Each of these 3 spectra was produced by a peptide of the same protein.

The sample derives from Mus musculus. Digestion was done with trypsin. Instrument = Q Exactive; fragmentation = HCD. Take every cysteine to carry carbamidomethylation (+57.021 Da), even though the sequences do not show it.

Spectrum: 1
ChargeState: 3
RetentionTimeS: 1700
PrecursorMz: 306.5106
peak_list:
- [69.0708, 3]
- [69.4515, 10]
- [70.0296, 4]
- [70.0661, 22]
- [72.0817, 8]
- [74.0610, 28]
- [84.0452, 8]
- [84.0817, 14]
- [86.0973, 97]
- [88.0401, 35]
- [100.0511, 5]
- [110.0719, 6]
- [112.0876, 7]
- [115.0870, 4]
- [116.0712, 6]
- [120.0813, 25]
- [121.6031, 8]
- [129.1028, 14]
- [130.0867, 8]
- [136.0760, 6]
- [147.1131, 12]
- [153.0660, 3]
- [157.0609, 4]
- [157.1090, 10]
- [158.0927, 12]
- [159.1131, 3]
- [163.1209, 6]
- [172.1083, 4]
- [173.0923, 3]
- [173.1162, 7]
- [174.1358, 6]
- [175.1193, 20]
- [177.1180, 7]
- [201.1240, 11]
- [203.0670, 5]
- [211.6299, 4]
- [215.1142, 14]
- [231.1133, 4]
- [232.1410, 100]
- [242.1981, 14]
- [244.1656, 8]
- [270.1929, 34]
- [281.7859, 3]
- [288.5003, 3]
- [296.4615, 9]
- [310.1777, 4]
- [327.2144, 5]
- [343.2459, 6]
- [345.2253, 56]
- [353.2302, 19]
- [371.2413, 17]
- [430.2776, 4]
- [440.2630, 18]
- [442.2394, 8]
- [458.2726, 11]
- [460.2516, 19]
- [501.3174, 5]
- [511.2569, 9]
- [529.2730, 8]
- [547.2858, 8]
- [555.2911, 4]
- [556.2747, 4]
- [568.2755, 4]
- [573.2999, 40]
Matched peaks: 175.12 -> y1 +R; 232.14 -> y2 +G; 345.23 -> y3 +L; 173.12 -> y3²⁺; 460.25 -> y4 +D; 547.29 -> y5 +S; 270.19 -> b2 +RL; 371.24 -> b3 +T; 458.27 -> b4 +S; 573.30 -> b5 +D; 157.11 -> y1-H2O; 158.09 -> y1-NH3; 215.11 -> y2-NH3; 327.21 -> y3-H2O; 442.24 -> y4-H2O; 529.27 -> y5-H2O; 353.23 -> b3-H2O; 177.12 -> b3-H2O²⁺; 440.26 -> b4-H2O; 555.29 -> b5-H2O; 556.27 -> b5-NH3; 242.20 -> a2; 343.25 -> a3; 430.28 -> a4; 203.07 -> internal-SD; 74.06 -> immonium T; 86.10 -> immonium L/I; 88.04 -> immonium D; 112.09 -> immonium R-NH3
Rank 1: RLTSDLGR
Match confidence: secure, 99%
Not ruled out: none

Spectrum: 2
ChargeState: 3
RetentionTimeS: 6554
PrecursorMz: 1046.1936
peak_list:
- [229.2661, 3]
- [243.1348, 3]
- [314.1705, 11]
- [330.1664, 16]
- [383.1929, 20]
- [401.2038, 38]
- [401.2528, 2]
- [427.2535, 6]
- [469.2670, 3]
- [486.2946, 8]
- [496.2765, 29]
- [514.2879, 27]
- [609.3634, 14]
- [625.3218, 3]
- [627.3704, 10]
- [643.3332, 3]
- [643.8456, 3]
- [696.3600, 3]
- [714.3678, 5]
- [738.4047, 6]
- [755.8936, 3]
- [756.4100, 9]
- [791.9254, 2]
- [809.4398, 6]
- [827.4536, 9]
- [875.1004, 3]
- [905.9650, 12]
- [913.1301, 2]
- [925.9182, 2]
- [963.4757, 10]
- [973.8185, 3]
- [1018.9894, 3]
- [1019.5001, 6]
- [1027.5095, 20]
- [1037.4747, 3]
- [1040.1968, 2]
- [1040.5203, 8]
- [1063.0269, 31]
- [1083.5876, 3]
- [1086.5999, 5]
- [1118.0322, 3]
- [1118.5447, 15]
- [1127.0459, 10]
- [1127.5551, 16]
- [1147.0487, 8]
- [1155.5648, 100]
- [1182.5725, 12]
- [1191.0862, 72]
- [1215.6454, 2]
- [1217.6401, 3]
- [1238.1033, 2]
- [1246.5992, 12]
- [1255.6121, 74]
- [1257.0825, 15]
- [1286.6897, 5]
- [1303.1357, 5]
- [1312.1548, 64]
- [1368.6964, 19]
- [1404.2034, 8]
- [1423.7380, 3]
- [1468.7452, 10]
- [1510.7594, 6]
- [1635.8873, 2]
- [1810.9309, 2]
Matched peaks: 1086.60 -> y9; 1215.65 -> y10 +E; 1286.69 -> y11 +A; 643.85 -> y11²⁺; 1423.74 -> y12 +H; 1510.76 -> y13 +S; 755.89 -> y13²⁺; 1810.93 -> y16 +TQA; 905.97 -> y16²⁺; 963.48 -> y17²⁺ +D; 1027.51 -> y18²⁺ +Q; 1063.03 -> y19²⁺ +A; 1127.05 -> y20²⁺ +Q; 1155.56 -> y21²⁺ +G; 1191.09 -> y22²⁺ +A; 1255.61 -> y23²⁺ +E; 1312.15 -> y24²⁺ +L; 1368.70 -> y25²⁺ +L; 1404.20 -> y26²⁺ +A; 1468.75 -> y27²⁺ +E; 330.17 -> b3 +SIE; 401.20 -> b4 +A; 514.29 -> b5 +L; 627.37 -> b6 +L; 756.41 -> b7 +E; 827.45 -> b8 +A; 1083.59 -> b11 +GQA; 1118.54 -> b22²⁺; 1182.57 -> b23²⁺ +Q; 1246.60 -> b24²⁺ +Q; 1018.99 -> y18-NH3²⁺; 1118.03 -> y20-H2O²⁺; 1147.05 -> y21-NH3²⁺; 1303.14 -> y24-H2O²⁺; 383.19 -> b4-H2O; 496.28 -> b5-H2O; 609.36 -> b6-H2O; 738.40 -> b7-H2O; 809.44 -> b8-H2O; 486.29 -> a5; 1040.20 -> precursor-H2O³⁺; 1040.52 -> precursor-NH3³⁺; 243.13 -> internal-IE; 314.17 -> internal-IEA; 427.25 -> internal-IEAL; 1019.50 -> y18-NH3²⁺ isotope; 1127.56 -> y20²⁺ isotope
Rank 1: SIEALLEAGQAQDTQASHAEANQQQTRLK
Match confidence: secure, 99%
Not ruled out: none

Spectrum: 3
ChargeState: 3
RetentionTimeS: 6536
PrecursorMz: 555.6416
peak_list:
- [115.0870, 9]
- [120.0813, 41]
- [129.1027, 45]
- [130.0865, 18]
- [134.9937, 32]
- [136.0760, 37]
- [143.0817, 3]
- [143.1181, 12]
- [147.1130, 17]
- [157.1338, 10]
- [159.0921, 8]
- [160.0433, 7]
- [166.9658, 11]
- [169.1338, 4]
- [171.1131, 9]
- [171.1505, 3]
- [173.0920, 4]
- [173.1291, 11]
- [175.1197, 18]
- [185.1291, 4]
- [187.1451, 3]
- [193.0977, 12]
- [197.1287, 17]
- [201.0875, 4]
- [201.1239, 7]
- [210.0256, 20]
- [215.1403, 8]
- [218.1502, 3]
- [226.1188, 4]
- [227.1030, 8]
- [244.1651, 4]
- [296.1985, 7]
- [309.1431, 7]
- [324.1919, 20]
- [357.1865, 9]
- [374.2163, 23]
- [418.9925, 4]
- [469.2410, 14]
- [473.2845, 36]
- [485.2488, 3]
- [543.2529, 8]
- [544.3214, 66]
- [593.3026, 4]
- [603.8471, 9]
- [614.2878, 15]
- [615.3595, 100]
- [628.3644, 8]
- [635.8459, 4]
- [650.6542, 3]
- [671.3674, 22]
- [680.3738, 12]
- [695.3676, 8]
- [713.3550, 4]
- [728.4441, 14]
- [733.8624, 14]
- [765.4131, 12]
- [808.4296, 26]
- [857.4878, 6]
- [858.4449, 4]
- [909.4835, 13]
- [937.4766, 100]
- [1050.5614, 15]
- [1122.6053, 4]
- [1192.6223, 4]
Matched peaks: 175.12 -> y1 +R; 374.22 -> y3 +QA; 473.28 -> y4 +V; 544.32 -> y5 +A; 615.36 -> y6 +A; 728.44 -> y7 +I; 857.49 -> y8 +E; 635.85 -> y11²⁺ +REQ; 671.37 -> y12²⁺ +A; 324.19 -> b3 +[-17.0265]-QLV; 680.37 -> b6 +ARE; 808.43 -> b7 +Q; 937.48 -> b8 +E; 469.24 -> b8²⁺; 1050.56 -> b9 +I; 357.19 -> y3-NH3; 197.13 -> a2; 296.20 -> a3; 909.48 -> a8; 115.09 -> internal-AA-CO; 143.08 -> internal-AA; 143.12 -> internal-VA-CO; 157.13 -> internal-IA-CO; 171.11 -> internal-VA; 185.13 -> internal-IA; 485.25 -> internal-AREQ; 543.25 -> internal-REQE
Rank 1: [-17.0265]-QLVAREQEIAAVQAR
Match confidence: secure, 99%
Not ruled out: none

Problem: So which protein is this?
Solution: Ribosome-binding protein 1 (Rrbp1, Q99PL5).